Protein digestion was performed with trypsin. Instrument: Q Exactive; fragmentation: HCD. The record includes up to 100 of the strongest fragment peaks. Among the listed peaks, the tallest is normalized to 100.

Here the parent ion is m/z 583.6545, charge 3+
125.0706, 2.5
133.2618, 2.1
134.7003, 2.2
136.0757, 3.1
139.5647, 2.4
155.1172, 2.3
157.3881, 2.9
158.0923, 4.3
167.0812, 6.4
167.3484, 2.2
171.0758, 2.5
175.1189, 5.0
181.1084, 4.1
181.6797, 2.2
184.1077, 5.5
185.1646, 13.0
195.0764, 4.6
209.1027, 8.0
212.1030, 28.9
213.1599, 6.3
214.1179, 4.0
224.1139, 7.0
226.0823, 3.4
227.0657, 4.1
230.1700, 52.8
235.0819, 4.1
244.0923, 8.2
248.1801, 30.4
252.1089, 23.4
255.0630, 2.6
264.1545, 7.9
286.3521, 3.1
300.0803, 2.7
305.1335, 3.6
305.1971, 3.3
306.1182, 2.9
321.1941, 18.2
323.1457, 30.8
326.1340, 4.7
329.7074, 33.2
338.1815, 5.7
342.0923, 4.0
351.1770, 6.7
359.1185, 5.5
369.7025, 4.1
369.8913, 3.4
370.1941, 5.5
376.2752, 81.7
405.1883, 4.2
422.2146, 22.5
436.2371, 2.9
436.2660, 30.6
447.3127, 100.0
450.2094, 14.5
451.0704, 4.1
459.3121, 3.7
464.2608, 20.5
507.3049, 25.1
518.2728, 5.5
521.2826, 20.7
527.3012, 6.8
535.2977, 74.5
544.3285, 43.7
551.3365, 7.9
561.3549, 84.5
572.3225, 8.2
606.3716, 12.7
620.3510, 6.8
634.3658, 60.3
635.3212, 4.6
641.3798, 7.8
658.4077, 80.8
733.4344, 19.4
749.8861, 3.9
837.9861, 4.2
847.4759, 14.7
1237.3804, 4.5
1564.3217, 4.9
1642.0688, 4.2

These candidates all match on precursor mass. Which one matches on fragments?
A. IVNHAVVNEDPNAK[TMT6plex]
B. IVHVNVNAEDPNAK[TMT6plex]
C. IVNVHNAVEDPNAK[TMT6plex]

A

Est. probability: 0.99
Peaks accounted for: y1 at 376.2752 | y2 at 447.3127 | y3 at 561.3549 | y4 at 658.4077 | y4^2 at 329.7074 | b2 at 213.1599 | b4 at 464.2608 | b5 at 535.2977 | b6 at 634.3658 | b7 at 733.4344 | b8 at 847.4759 | y3-NH3 at 544.3285 | y4-NH3 at 641.3798 | y4-NH3^2 at 321.1941 | b5-NH3 at 518.2728 | a2 at 185.1646 | a4 at 436.2660 | a5 at 507.3049 | a6 at 606.3716 | HA-CO internal at 181.1084 | PN-CO internal at 184.1077 | HA internal at 209.1027 | PN internal at 212.1030 | VN internal at 214.1179 | NH-CO internal at 224.1139 | NE-H2O internal at 226.0823 | NE internal at 244.0923 | NH internal at 252.1089 | NHA internal at 323.1457 | VNH internal at 351.1770 | NED internal at 359.1185 | VNHA internal at 422.2146 | whole tag at 230.1700